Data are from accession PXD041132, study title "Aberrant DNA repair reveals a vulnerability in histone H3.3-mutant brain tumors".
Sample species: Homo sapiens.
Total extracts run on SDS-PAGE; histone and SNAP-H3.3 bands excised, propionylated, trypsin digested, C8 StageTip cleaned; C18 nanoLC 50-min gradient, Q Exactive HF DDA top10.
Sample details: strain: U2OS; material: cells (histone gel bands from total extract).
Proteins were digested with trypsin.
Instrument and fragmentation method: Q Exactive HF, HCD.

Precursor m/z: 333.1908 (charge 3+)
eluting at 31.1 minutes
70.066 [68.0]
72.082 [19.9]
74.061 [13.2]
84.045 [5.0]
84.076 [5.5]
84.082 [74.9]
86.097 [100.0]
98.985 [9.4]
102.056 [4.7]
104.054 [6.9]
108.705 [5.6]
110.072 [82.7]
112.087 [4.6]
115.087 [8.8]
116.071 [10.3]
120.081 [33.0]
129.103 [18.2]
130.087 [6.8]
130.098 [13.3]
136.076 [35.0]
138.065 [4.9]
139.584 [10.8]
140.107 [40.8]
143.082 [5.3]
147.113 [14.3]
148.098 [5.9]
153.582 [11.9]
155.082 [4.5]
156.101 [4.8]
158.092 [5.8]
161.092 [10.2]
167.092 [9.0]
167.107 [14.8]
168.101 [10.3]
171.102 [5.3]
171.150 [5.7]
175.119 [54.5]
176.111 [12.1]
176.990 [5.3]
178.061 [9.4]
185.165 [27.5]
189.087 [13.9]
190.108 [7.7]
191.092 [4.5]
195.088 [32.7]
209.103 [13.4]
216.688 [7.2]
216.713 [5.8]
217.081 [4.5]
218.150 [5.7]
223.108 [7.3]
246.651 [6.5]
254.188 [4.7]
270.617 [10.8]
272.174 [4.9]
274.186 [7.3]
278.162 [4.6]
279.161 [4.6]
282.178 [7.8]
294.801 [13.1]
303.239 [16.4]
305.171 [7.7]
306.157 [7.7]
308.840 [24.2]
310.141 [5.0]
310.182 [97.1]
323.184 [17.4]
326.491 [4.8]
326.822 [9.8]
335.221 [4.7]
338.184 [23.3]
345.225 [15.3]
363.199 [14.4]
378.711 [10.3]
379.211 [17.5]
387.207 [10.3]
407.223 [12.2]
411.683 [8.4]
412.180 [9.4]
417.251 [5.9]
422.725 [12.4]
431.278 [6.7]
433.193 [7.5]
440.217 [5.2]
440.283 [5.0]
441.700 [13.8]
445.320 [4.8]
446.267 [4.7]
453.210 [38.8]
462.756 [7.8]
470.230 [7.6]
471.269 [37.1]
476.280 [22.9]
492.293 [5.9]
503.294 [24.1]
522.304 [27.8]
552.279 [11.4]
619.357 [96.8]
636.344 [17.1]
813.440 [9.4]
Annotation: y1+ +R (175.119), y2+ +Y (338.184), y3+ +K[Propionyl] (522.304), y4+ +P (619.357), y4++ (310.182), y5++ +H (378.711), y6+ +G (813.440), y6++ (407.223), b3+ +K[Propionyl]GH (379.211), b3++ (190.108), y1-NH3+ (158.092), immonium P (70.066), immonium H (110.072), immonium R-NH3 (112.087), immonium Y (136.076)
What it could be:
1. K[Propionyl]GHPK[Propionyl]YR | 60%
2. [Propionyl]-KGHPK[Propionyl]YR | 25%
Neutral mass: 996.551 Da